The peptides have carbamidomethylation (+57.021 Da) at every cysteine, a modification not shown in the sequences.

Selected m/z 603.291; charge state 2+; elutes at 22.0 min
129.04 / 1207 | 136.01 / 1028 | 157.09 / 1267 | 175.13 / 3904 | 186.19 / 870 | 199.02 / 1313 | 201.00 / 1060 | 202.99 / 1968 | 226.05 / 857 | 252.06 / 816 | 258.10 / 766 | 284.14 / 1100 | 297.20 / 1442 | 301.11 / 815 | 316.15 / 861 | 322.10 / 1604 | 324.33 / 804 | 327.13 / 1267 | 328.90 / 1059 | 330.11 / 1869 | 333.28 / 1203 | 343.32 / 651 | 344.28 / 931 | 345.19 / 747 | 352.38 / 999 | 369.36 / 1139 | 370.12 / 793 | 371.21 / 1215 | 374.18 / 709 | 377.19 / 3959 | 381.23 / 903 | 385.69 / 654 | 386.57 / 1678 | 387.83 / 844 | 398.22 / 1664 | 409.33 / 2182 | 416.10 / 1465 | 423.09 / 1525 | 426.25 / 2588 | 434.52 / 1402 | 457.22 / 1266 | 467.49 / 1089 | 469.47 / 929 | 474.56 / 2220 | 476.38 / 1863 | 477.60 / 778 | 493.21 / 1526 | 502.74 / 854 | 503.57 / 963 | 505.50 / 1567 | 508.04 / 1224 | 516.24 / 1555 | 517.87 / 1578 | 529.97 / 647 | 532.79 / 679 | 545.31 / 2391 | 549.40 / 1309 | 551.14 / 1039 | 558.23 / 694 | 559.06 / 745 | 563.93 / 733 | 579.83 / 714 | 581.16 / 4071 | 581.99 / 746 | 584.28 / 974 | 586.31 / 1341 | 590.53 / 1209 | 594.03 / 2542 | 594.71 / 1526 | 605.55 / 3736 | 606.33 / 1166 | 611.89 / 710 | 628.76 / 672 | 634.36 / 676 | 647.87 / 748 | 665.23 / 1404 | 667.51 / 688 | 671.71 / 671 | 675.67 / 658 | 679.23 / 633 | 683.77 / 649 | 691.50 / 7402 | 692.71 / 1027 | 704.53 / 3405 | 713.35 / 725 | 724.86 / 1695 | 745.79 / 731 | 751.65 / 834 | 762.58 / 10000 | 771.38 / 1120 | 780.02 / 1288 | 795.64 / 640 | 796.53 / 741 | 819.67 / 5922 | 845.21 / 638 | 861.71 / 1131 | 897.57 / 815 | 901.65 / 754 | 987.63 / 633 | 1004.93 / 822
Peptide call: GAESVAGEATTGR (0.99)
PTMs: none | Chemical formula: C47H80N16O21 | Monoisotopic mass: 1204.5684 Da | Bond coverage: 10 of 12 | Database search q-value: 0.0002 | Order not fixed by the main ion series: G1-A2, T11-G12
Peaks accounted for:
b2	129.04
y1	175.13
b3	258.10
b4-H2O	327.13
y3	333.28
b5-H2O	426.25
y4	434.52
y5	505.50
p-H2O²⁺	594.71
y6	634.36
y7	691.50
y8	762.58
y9	861.71

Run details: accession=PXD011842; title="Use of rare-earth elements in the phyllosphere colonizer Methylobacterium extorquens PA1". The specimen is from Methylorubrum extorquens PA1. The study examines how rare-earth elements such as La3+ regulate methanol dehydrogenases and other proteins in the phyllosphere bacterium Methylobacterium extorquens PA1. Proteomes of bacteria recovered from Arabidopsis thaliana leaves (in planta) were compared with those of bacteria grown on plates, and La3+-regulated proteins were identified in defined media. Conditions of this sample: strain: PA1; material: bacterial cells. Cleaved with trypsin. MS instrument: Orbitrap Fusion | fragmentation: HCD. Fragment tolerance: 0.5 m/z.